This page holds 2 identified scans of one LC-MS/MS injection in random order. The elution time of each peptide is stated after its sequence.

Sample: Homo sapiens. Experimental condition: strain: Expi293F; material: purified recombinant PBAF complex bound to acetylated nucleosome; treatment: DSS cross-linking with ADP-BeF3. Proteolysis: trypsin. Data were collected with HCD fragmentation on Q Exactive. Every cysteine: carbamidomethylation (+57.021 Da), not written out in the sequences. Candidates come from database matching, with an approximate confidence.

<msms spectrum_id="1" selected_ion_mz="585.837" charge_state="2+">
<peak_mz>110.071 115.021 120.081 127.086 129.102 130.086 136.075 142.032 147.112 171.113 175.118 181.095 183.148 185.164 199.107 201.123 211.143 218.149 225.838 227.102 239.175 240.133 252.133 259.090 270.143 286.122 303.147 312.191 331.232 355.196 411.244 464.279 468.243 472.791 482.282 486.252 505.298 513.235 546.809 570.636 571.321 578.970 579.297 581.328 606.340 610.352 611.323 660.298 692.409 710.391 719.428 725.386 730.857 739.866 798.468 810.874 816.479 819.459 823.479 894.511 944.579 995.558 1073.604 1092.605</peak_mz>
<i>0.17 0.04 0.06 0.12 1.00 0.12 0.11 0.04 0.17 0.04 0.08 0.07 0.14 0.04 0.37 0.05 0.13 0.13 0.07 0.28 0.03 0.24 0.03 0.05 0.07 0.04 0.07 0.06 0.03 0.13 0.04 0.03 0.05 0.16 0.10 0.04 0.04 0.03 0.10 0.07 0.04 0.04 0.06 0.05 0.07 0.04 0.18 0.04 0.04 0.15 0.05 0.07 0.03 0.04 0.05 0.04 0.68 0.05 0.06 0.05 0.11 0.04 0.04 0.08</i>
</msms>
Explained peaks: 129.102 = y1-H2O, 130.086 = y1-NH3, 147.112 = y1, 199.107 = a2, 201.123 = y2-NH3, 218.149 = y2, 227.102 = b2, 312.191 = int(PLT), 331.232 = y3, 355.196 = b3, 464.279 = y9-NH3++, 472.791 = y9++, 486.252 = int(PLTSS), 505.298 = y5, 606.340 = y6, 719.428 = y7, 798.468 = y8-H2O, 816.479 = y8, 944.579 = y9
Peptide call: PEKPLTSSLAK
Confidence: 0.99
Elution time: 54.4 minutes

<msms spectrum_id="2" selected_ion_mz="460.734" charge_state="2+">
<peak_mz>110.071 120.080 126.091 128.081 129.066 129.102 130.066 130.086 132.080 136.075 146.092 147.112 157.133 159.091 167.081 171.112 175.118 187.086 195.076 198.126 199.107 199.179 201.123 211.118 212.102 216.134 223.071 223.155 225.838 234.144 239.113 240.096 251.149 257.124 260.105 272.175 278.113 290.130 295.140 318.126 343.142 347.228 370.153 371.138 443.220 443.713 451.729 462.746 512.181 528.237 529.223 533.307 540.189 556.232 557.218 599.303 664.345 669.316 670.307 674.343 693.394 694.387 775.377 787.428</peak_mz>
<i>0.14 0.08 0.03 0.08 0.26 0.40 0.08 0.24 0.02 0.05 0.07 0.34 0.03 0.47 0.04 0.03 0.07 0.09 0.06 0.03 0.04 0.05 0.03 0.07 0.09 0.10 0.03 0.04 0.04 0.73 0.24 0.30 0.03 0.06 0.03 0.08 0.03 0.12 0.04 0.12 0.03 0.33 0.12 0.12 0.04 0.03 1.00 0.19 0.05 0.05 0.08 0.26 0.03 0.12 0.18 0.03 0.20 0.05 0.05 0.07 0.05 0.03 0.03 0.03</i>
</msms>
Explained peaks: 129.102 = y1-H2O, 130.086 = y1-NH3, 147.112 = y1, 159.091 = imm. W, 201.123 = int(IS), 216.134 = y2-H2O, 234.144 = y2, 239.113 = b2-H2O, 240.096 = b2-NH3, 257.124 = b2, 260.105 = int(QM), 290.130 = int(MW-CO), 318.126 = int(MW), 347.228 = y3, 370.153 = b3-H2O, 371.138 = b3-NH3, 451.729 = prec-H2O++, 533.307 = y4, 556.232 = b4-H2O, 557.218 = b4-NH3, 664.345 = y5, 669.316 = b5-H2O, 775.377 = y6-NH3
Peptide call: QQMWISK
Confidence: 0.99
Elution time: 28.9 minutes